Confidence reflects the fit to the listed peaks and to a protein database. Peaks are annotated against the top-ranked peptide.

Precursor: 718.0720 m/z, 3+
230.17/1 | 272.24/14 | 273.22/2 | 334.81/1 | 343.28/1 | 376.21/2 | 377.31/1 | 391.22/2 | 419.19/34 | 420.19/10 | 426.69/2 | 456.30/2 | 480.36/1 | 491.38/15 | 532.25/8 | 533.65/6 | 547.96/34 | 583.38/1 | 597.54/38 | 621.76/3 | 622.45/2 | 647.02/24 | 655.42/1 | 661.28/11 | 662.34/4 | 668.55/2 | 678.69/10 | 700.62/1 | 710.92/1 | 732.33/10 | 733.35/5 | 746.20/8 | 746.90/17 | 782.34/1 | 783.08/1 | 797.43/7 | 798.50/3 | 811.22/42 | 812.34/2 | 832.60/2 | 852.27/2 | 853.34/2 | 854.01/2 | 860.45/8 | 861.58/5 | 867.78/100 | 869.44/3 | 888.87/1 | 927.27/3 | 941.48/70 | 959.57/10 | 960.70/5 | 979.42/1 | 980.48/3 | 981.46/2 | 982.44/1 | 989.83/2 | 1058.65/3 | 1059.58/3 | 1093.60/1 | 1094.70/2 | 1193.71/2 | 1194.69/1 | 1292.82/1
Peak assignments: 272.24: y2 +PR, 419.19: y3 +F, 532.25: y4 +I, 661.28: y5 +E, 732.33: y6 +A, 860.45: y7 +Q, 959.57: y8 +V, 1058.65: y9 +V, 426.69: b6²⁺, 491.38: b7²⁺ +E, 547.96: b8²⁺ +L, 1193.71: b9 +V, 597.54: b9²⁺, 647.02: b10²⁺ +V, 746.90: b12²⁺ +QA, 811.22: b13²⁺ +E, 867.78: b14²⁺ +I, 941.48: b15²⁺ +F, 980.48: b16-H2O²⁺, 420.19: y3+i, 662.34: y5+i, 733.35: y6+i, 861.58: y7+i, 960.70: y8+i, 1194.69: b9+i
Call: [TMT6plex]-HSVDLAELVVQAEIFPR - 99%
Mods: a TMT 6/10/11-plex tag on the N-terminus | Formula: C95[13C]4H159N24[15N]O28 | Monoisotopic mass: 2151.1891 Da | Precursor error: +2.4 ppm | Share of listed intensity explained: 84% | Source protein: Sperm-associated antigen 6 (PAPYR_1428, A0ABQ8USW8) | Measured neutral mass: 2151.194 Da

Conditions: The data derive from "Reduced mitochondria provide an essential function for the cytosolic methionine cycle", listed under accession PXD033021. This sample is of Paratrimastix pyriformis origin. Conditions of this sample: material: cells; tmt channels: differential centrifugation subcellular fractions (LOPIT). The enzyme used for digestion was trypsin. The fragmentation method was CID, and the measurements were made on Orbitrap Fusion. Fragment tolerance: 0.5 m/z.